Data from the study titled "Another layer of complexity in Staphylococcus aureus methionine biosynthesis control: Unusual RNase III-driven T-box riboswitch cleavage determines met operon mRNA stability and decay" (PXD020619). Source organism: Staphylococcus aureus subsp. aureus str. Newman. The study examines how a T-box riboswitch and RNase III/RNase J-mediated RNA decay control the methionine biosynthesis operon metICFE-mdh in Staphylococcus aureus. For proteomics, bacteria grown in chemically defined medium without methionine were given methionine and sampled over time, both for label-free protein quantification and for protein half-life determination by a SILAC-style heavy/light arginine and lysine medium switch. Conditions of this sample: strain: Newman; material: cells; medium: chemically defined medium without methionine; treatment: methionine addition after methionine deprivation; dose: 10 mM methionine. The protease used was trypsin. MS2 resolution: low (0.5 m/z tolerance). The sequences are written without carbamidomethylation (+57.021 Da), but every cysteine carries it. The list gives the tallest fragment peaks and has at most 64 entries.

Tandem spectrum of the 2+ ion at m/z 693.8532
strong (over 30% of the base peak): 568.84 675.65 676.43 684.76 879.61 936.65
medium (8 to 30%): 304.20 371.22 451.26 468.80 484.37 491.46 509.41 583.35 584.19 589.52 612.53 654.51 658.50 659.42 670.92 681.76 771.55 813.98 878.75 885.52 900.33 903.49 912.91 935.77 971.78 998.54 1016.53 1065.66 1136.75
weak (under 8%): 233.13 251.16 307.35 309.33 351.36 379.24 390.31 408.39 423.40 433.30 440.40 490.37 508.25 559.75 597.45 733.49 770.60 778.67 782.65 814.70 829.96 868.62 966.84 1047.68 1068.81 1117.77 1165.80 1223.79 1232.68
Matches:
  YSAEGPQGLLTDK[+8.0142]	99%
Calculated mass: 1385.6918 Da | Precursor mass error: +0.0 ppm | Bonds covered: 12 of 12 | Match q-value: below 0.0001 | Protein match: FMN-dependent NADH:quinone oxidoreductase (azoR, Q932K5) | Position in protein: 124-136 | Protein's organism: Staphylococcus aureus | Measured neutral mass: 1385.692 Da | Order not fixed by the main ion series: none
Marked peaks:
b2-H2O 233.13
b2 251.16
b3-H2O 304.20
y3 371.22
a4 423.40
b4-H2O 433.30
y8++ 440.40
b4 451.26
y9++ 468.80
y4 484.37
b5-H2O 490.37
b5 508.25
y11++ 568.84
y5 597.45
y12++ 612.53
y6 654.51
prec-H2O++ 684.76
b7 733.49
y7 782.65
y8 879.61
b9-H2O 885.52
b9 903.49
y9 936.65
b10-H2O 998.54
b10 1016.53
y10-H2O 1047.68
y10 1065.66
b11 1117.77
y11 1136.75
y12 1223.79
b12 1232.68